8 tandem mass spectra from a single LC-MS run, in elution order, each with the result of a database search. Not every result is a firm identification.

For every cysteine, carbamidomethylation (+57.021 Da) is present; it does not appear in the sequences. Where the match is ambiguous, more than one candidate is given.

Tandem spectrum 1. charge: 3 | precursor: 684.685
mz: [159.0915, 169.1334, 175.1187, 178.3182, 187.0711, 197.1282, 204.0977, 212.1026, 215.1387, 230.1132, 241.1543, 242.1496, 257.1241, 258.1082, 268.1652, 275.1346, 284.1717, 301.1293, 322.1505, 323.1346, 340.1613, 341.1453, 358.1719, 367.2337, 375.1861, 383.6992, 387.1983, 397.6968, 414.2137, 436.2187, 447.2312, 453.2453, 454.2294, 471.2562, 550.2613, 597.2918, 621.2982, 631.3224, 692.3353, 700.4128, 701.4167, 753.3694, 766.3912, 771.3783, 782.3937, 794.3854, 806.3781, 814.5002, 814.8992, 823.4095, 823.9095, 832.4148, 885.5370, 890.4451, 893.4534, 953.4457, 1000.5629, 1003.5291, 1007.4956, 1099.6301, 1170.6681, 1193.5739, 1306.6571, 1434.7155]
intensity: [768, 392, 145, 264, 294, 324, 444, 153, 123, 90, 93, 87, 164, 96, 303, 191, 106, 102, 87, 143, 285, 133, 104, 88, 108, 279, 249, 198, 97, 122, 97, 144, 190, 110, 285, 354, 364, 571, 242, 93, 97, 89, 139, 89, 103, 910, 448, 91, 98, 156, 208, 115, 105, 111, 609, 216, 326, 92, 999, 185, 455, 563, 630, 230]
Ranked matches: unassigned

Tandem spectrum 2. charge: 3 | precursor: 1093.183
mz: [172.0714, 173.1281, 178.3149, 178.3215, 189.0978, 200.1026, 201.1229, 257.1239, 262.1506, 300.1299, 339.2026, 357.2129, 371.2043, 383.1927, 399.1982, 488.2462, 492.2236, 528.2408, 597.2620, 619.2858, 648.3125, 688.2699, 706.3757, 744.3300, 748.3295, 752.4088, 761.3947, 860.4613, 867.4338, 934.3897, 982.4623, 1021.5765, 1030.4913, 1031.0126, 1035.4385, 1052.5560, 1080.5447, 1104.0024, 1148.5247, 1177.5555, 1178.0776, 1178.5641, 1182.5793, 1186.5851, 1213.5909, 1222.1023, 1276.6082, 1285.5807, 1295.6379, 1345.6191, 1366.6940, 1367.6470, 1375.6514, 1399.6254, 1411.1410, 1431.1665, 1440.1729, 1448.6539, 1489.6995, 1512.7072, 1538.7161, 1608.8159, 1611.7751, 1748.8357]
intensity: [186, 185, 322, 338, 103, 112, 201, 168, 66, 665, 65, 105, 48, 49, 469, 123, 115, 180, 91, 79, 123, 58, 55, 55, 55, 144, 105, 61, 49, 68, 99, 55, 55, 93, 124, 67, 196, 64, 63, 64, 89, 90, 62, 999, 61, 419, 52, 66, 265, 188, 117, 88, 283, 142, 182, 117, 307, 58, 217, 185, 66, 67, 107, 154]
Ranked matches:
#1 (+43.01)-GAQVECFAPDVAQLHVINHLTGEEMPESR: 90%
Mods: carbamylation on the N-terminus
Share of listed intensity explained: 62%
Bonds covered: 21 of 28
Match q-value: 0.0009
Explained peaks: {"b2": 172.07, "internal AQ": 200.10, "y2": 262.15, "b3": 300.13, "a4": 371.20, "internal APDV": 383.19, "b4": 399.20, "y4": 488.25, "b5": 528.24, "y5": 619.29, "b6": 688.27, "y6": 748.33, "y8": 934.39, "y18²⁺": 1031.01, "y9": 1035.44, "y19²⁺": 1080.54, "y10": 1148.52, "y21-NH3²⁺": 1178.08, "y21²⁺": 1186.59, "y22-NH3²⁺": 1213.59, "y22²⁺": 1222.10, "y11": 1285.58, "y23²⁺": 1295.64, "y24²⁺": 1375.65, "y12": 1399.63, "y25-H2O²⁺": 1431.17, "y25²⁺": 1440.17, "y26²⁺": 1489.70, "y13": 1512.71, "y14": 1611.78, "y15": 1748.84}

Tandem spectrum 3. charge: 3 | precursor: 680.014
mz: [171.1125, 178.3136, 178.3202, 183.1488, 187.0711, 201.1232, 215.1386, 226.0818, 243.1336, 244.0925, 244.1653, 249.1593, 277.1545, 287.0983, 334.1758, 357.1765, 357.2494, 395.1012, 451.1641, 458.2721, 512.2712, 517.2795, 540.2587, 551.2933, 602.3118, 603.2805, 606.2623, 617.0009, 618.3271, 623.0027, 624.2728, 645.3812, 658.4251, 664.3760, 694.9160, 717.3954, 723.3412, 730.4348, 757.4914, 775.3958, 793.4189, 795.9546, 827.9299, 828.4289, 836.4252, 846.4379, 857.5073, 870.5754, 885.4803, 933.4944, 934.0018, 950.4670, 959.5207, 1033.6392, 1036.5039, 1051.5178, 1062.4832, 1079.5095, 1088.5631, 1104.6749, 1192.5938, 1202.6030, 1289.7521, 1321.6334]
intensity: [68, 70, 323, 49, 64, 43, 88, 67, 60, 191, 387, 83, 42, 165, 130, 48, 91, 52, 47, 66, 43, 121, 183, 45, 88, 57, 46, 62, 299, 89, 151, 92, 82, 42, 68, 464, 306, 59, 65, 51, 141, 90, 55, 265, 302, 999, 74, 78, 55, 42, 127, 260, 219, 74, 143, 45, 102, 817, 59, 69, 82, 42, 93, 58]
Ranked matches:
#1 (+43.01)-GGEISHVLNEIEVTCLPK: 25%
Explained peaks: {"internal GE": 187.07, "internal IS": 201.12, "internal EI-CO": 215.14, "internal NE-H2O": 226.08, "internal EI": 243.13, "internal NE": 244.09, "y2": 244.17, "b3": 287.10, "internal LNE": 357.18, "y3": 357.25, "y4": 517.28, "b10²⁺": 540.26, "b6-H2O": 606.26, "y5": 618.33, "b6": 624.27, "y6": 717.40, "b7": 723.34, "y7-H2O": 828.43, "b8": 836.43, "y7": 846.44, "b9": 950.47, "y8": 959.52, "a10": 1051.52, "b10-NH3": 1062.48, "b10": 1079.51, "y9": 1088.56, "b11": 1192.59, "y10": 1202.60, "b12": 1321.63}

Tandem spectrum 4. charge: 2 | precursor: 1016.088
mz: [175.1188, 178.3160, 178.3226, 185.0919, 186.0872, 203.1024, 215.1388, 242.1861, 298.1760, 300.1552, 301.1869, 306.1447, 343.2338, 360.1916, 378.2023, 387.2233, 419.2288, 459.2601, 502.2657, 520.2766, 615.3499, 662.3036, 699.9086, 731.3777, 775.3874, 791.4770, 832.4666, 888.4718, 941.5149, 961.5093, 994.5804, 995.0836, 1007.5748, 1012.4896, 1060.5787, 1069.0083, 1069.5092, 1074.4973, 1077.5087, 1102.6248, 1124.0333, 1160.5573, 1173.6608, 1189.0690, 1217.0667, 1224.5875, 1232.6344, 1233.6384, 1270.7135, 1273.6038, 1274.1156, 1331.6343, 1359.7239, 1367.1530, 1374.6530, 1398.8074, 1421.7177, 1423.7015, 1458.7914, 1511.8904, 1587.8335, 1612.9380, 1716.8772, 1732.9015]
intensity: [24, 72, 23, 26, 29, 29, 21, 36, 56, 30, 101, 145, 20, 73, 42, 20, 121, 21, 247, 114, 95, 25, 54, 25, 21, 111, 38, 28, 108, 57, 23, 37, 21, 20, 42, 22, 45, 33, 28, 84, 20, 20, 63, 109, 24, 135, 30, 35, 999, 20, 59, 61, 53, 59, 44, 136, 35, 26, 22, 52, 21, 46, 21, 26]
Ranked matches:
#1 (+43.01)-VYLTLKPAPVDTGIVFVR: 85%
Mods: carbamylation on the N-terminus
Share of listed intensity explained: 58%
Bonds covered: 9 of 17
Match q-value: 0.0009
Explained peaks: {"y1": 175.12, "internal LT": 215.14, "internal LK": 242.19, "b2": 306.14, "internal TLK": 343.23, "internal YLT-H2O": 360.19, "internal YLT": 378.20, "b3": 419.23, "b4-H2O": 502.27, "b4": 520.28, "b5-H2O": 615.35, "y13²⁺": 699.91, "y7": 791.48, "parent-NH3²⁺": 1007.57, "y10": 1102.62, "y11": 1173.66, "y12": 1270.71, "y13": 1398.81, "y14": 1511.89, "y15": 1612.94}

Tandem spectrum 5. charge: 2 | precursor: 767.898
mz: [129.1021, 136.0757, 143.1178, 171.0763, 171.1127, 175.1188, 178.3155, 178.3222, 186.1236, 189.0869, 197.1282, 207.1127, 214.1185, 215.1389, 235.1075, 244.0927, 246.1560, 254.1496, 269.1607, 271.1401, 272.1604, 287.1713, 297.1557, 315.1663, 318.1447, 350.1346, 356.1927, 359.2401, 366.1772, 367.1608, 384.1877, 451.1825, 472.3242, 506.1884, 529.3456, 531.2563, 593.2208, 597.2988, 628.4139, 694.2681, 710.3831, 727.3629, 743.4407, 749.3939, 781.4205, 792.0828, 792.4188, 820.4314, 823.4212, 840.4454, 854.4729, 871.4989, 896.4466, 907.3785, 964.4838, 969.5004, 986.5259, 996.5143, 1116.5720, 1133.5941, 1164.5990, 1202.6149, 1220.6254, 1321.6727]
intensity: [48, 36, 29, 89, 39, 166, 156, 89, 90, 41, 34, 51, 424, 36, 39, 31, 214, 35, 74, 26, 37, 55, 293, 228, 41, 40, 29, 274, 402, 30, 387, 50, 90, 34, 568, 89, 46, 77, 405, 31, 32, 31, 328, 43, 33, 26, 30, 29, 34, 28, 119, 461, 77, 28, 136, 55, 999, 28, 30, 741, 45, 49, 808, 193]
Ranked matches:
#1 (+43.01)-GLTSFDQDVGLLAR: 85%
Mods: carbamylation on the N-terminus
Share of listed intensity explained: 81%
Bonds covered: 12 of 13
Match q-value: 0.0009
Explained peaks: {"internal GL-CO": 143.12, "internal TS-H2O": 171.08, "internal GL": 171.11, "y1": 175.12, "a2": 186.12, "internal TS": 189.09, "internal LT-H2O": 197.13, "internal SF-CO": 207.11, "b2": 214.12, "internal LT": 215.14, "internal SF": 235.11, "internal DQ": 244.09, "y2": 246.16, "a3": 287.17, "b3-H2O": 297.16, "b3": 315.17, "internal SFD": 350.13, "y3": 359.24, "b4-H2O": 384.19, "internal TSFD": 451.18, "y4": 472.32, "internal FDQD": 506.19, "y5": 529.35, "b5-H2O": 531.26, "y6": 628.41, "y7": 743.44, "y8-NH3": 854.47, "y8": 871.50, "b8": 907.38, "y9-NH3": 969.50, "y9": 986.53, "y10-NH3": 1116.57, "y10": 1133.59, "y11-H2O": 1202.61, "y11": 1220.63, "y12": 1321.67}

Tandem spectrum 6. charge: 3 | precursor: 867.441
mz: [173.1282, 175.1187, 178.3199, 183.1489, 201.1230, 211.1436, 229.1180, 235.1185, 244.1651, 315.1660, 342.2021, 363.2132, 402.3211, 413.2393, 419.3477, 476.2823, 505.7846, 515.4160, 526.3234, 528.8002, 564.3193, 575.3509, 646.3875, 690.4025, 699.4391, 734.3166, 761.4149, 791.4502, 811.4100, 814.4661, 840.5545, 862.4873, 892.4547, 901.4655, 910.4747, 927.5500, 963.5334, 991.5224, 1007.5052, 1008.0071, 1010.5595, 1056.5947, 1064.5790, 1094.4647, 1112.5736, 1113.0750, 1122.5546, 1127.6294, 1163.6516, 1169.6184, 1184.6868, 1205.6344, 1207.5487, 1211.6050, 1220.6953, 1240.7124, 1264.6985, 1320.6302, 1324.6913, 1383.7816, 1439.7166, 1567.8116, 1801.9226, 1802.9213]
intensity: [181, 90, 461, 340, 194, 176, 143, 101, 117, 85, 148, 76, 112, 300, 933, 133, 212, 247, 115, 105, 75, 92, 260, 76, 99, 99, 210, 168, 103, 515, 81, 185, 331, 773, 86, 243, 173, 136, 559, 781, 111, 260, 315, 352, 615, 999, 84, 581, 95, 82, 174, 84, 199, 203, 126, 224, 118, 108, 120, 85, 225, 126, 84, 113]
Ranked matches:
#1 TVNFSDVGWTDITVTTATTSEILK isolated at M+1: 85%
#2 TVN(+0.98)FSDVGWTDITVTTATTSEILK: 5%
Mods: none
Share of listed intensity explained: 11%
Bonds covered: 9 of 23
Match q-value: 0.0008
Explained peaks under the best match: {"a2": 173.13, "b2": 201.12, "b3": 315.17, "y6": 690.40, "y7": 791.45, "y8": 862.49, "y17-NH3²⁺": 910.47, "y9": 963.53, "y10": 1064.58, "y11": 1163.65, "y12": 1264.70}

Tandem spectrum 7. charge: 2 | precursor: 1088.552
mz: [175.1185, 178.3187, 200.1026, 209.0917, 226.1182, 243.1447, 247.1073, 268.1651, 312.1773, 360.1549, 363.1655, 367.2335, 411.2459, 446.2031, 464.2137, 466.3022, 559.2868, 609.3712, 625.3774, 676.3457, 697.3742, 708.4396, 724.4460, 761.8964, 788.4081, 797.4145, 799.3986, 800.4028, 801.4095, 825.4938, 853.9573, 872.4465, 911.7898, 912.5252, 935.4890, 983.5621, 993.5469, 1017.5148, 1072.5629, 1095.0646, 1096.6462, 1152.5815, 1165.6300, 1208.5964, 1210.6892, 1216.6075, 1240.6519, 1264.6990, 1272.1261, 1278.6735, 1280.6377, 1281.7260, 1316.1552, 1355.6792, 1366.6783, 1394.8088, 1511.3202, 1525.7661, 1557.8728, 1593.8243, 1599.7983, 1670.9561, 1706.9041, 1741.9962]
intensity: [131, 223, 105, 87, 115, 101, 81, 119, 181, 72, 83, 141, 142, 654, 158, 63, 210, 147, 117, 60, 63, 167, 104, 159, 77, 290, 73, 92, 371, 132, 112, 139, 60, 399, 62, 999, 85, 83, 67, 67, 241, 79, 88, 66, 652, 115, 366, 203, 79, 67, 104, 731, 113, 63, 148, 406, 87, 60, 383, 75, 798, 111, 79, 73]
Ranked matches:
#1 (+43.01)-GVYTIPFDPASLAPNEVSQK: 35%
Explained peaks: {"b2": 200.10, "internal PFD": 360.15, "b3": 363.17, "b4-H2O": 446.20, "b4": 464.21, "b5-H2O": 559.29, "y15²⁺": 800.40, "y7": 801.41, "y8": 872.45, "y10": 1072.56, "y12": 1240.65, "y13": 1355.68, "y15": 1599.80}

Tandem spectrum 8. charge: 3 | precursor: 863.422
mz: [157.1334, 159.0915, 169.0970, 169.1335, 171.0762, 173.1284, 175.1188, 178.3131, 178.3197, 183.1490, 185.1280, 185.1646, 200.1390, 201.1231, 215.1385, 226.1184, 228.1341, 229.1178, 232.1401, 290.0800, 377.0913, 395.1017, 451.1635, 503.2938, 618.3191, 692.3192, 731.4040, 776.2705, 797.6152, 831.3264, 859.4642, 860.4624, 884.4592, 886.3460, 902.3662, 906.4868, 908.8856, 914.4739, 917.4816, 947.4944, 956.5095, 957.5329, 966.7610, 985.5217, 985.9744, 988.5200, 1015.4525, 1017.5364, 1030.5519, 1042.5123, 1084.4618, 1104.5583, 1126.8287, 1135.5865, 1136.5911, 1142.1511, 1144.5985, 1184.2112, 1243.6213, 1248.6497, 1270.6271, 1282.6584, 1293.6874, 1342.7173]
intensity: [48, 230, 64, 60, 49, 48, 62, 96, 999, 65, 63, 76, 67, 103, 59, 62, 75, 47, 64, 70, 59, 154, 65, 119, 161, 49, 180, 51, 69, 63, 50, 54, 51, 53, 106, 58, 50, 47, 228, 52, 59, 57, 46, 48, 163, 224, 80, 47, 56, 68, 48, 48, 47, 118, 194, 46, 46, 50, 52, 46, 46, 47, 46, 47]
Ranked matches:
#1 KAMEQDGAALCEFFAWLDSALGR isolated at M+2: 85%
Mods: only the fixed ones
Share of listed intensity explained: 29%
Bonds covered: 10 of 22
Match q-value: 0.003
Explained peaks: {"imm(W)": 159.09, "y1": 175.12, "b2": 200.14, "y2": 232.14, "y5": 503.29, "y6": 618.32, "y7": 731.40, "y8": 917.48, "y9": 988.52, "y10": 1135.59, "y10+i": 1136.59, "y11": 1282.66}

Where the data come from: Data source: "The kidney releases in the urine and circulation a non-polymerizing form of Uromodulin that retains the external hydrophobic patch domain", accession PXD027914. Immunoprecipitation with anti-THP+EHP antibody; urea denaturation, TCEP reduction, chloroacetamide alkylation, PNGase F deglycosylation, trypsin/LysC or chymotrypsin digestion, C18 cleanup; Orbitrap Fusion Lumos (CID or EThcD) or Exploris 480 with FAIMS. The sample: organism: Homo sapiens; method: Orbitrap Fusion Lumos, trypsin digest, EThcD. Cleaved with trypsin. Fragmentation | HCD.